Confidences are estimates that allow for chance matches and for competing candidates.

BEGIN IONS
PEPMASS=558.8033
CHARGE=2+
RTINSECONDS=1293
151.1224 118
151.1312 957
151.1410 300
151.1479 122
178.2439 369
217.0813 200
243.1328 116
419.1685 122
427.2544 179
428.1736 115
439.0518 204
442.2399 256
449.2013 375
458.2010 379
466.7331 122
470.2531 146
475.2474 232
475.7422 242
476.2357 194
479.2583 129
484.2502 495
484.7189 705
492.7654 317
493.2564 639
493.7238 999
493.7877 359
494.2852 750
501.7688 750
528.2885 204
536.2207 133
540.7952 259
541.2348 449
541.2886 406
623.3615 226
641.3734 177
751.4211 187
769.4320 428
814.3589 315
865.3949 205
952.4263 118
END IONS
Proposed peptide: ERNKIQSEL [confident]
Molecular formula: C46H81N15O17
Backbone bonds with an ion: 5 of 8
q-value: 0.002
Source protein: Centrosomal protein of 83 kDa (CEP83, Q9Y592)
Organism: Homo sapiens
Order not fixed by the main ion series: R2-K4, S7-E8
Peak labels: 243.1328 y2-H2O, 476.2357 y4, 484.2502 b8-H2O++, 493.2564 b8++, 494.2852 y8++, 528.2885 b4, 623.3615 b5-H2O, 641.3734 b5, 751.4211 b6-H2O, 769.4320 b6

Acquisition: Taxonomy: Homo sapiens. Experimental condition: material: CD34-enriched hematopoietic progenitor cells from mobilized blood; clinical group: benign (no hematological malignancy); extract: HLA class I peptides (W6/32 immunoaffinity); method: nano-LC-MS/MS, Orbitrap Fusion Lumos, CID, positive. Which protease was used? None; the peptides were measured undigested. Note that fragmentation was by CID.